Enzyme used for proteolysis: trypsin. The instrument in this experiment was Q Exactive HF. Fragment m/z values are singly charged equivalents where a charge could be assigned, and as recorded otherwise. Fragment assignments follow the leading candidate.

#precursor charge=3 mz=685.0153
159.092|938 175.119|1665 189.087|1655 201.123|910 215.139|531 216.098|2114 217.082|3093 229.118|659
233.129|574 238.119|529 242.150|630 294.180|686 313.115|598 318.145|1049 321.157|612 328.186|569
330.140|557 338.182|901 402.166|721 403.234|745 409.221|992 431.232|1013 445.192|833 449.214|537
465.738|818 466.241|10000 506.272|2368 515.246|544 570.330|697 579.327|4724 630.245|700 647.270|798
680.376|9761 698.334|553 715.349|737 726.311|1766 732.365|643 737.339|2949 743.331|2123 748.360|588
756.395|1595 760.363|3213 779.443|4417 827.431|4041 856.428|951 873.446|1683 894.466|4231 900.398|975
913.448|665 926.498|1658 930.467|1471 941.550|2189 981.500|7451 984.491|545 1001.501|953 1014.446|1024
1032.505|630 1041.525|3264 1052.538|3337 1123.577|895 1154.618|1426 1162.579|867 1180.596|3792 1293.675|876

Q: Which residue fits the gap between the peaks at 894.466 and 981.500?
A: The residue mass of serine (S) is 87.032, which matches the gap of 87.034.

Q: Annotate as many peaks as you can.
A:
y1 175.119
internal VT 201.123
internal TL 215.139
b2 216.098
internal IGA 242.150
b3-17 313.115
internal PYG 318.145
y2-17 321.157
b3 330.140
y2 338.182
y3 409.221
internal PYGI 431.232
y4-17 449.214
y4 466.241
y5 579.327
y6 680.376
a7 732.365
b7-17 743.331
b7 760.363
y7 779.443
b8-17 856.428
b8 873.446
y8 894.466
b9-17 913.448
b9 930.467
y9 981.500
b10 1001.501
y10 1052.538
y11 1123.577
y12-18 1162.579
y12 1180.596
y13 1293.675

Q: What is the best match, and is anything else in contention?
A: TNNPYGIIGAASDVTLGAYR
Assignment confidence: 99%
Could also be: nothing close

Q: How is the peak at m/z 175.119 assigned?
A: You are looking at y1 at m/z 175.119, which corresponds to the last residue (R), charge 1+.